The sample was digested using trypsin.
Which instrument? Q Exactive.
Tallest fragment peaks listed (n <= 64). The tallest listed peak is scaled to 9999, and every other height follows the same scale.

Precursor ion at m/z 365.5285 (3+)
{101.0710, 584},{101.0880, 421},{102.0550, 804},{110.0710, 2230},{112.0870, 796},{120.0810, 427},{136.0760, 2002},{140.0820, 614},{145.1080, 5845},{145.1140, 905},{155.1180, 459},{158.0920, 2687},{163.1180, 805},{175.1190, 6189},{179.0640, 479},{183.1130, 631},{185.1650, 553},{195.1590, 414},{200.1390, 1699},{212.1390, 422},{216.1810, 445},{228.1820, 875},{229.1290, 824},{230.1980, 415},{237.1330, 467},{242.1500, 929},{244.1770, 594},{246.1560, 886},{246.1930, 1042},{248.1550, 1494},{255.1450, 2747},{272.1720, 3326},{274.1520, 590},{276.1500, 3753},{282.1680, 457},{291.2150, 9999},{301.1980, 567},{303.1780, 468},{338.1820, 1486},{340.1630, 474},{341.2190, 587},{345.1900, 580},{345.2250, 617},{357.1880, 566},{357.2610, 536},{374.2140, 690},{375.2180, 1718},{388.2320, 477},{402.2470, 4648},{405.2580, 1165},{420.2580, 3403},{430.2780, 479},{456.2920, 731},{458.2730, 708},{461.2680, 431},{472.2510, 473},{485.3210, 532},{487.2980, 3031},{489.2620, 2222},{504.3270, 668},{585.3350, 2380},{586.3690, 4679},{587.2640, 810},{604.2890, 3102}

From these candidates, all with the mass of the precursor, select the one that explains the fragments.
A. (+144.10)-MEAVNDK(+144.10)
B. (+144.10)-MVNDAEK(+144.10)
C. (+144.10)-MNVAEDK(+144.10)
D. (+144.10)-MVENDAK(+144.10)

B

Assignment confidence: 0.99
Fragment ions: immonium E (102.0550), tag ion (145.1080), a1+ (248.1550), b1+ (276.1500), y1+ (291.2150), b2+ (375.2180), y2-H2O+ (402.2470), y2+ (420.2580), a3+ (461.2680), b3+ (489.2620), b4-NH3+ (587.2640), b4+ (604.2890)